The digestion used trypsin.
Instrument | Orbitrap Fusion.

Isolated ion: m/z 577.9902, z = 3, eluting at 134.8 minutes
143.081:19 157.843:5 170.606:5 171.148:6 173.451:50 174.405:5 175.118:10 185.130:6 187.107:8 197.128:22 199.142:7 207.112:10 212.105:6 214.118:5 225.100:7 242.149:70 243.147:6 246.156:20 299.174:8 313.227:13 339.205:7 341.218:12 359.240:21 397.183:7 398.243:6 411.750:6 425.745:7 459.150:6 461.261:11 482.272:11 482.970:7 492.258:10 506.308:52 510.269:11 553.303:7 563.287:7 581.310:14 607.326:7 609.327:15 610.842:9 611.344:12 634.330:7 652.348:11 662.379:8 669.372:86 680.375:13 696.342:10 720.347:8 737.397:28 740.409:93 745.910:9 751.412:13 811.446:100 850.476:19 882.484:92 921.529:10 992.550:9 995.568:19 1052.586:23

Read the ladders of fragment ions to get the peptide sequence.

The precursor m/z of 577.9902 at charge 3+ translates to a neutral mass of 1730.949 Da.

Stepping through the y ions from the C-terminus, beginning from water plus a proton (19.018):
y1 175.118: +156.100 = R
y2 246.156: +71.038 = A
y3 359.240: +113.084 = L/I
y4 506.308: +147.068 = F
y5 669.372: +163.064 = Y
y6 740.409: +71.037 = A
y7 811.446: +71.037 = A
y8 882.484: +71.038 = A
y9 995.568: +113.084 = L/I
y10 1052.586: +57.018 = G
Final y -> MH+: 679.37 = unidentified residues

b series, N-terminal end first, starting from the mass of a proton (1.007):
b2 143.081: +142.074 = perhaps A + A
b3 242.149: +99.068 = V
b4 341.218: +99.069 = V
b5 398.243: +57.025 = G
b? 680.375: +282.132 = unidentified residues
b? 737.397: +57.022 = G
b? 850.476: +113.079 = L/I
b? 992.550: +142.074 = perhaps A + A

That gives [gap 142.074]VVG[gap 282.132]GLAAAYFLAR; these steps do not settle the rest. Read L as L or I.

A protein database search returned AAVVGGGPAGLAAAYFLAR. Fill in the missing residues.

Gap 142.074 -> AA (142.074)
Gap 282.132 -> GGPA (282.133)
Peptide mass: 1730.947 Da (calculated).

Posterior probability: 99%
Ions assigned:
811.446  y7
740.409  y6
882.484  y8
669.372  y5
242.149  b3
506.308  y4
737.397  b10
1052.586  y10
359.240  y3
246.156  y2
143.081  b2
995.568  y9
850.476  b11
680.375  b9
341.218  b4
611.344  y12²⁺ iso1
652.348  y5-NH3
175.118  y1
610.842  y12²⁺
992.550  b13
745.910  y16²⁺
339.205  int(PAGL)
199.142  int(VV)
398.243  b5
171.148  int(VV-CO)
185.130  int(LA)
214.118  int(VGG)